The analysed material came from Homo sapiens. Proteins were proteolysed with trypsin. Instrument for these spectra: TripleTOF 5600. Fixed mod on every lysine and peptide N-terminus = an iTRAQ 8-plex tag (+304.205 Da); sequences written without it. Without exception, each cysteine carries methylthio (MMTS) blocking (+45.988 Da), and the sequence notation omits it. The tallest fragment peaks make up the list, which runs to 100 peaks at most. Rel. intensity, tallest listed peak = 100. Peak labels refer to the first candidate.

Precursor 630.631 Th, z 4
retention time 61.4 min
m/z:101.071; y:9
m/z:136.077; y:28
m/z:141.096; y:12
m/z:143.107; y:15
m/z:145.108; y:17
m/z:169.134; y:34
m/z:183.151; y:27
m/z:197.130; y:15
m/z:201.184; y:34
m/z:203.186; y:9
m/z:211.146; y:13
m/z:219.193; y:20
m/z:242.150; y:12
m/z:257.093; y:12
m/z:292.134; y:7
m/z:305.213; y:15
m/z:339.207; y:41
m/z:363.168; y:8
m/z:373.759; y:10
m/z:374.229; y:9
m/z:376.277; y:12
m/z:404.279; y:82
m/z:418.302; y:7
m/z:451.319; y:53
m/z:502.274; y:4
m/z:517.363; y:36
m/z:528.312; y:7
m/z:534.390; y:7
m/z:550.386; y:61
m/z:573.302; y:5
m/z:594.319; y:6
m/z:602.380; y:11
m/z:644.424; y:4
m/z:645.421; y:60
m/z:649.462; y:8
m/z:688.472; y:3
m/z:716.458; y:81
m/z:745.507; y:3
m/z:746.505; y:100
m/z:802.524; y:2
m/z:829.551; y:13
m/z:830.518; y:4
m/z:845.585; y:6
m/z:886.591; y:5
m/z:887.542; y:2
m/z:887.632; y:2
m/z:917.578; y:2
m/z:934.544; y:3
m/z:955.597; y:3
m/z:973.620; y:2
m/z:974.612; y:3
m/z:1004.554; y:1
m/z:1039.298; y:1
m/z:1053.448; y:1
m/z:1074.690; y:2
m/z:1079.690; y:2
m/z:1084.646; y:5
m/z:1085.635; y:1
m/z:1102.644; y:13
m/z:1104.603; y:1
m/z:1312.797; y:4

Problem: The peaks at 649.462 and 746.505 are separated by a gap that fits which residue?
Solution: The separation is 97.043, consistent with proline (P) at residue mass 97.053.

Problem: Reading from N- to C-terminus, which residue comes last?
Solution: That is lysine (K).

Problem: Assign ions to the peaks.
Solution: 746.51 = y4, 404.28 = b1, 716.46 = b4, 550.39 = y2, 645.42 = b3, 451.32 = y1, 517.36 = b2, 169.13 = int(VP-CO), 136.08 = Imm-Y, 183.15 = int(PI-CO), 197.13 = int(VP), 305.21 = intact tag, 1102.64 = b8, 211.15 = int(PI), 829.55 = b5, 242.15 = int(LQ), 373.76 = y4 2+, 101.07 = Imm-Q, 363.17 = int(QYA), 649.46 = y3, 845.59 = y5, 1084.65 = b8-H2O, 573.30 = int(PIQYA), 1312.80 = b10, 688.47 = a4, 955.60 = b7-H2O, 1079.69 = y7, 1085.64 = b8-NH3

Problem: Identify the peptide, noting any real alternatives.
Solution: VLQALGSEPIQYAVPVVK
P(correct): 0.99

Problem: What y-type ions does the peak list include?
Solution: y1, y2, y3, y4, y5 and y7.

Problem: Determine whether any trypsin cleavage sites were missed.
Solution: It has none.

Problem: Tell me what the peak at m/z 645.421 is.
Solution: m/z 645.421 represents b3, namely the first 3 residues (VLQ), charge 1+.

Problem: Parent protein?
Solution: Unconventional myosin-Ic (MYO1C, O00159), residues 910 to 927.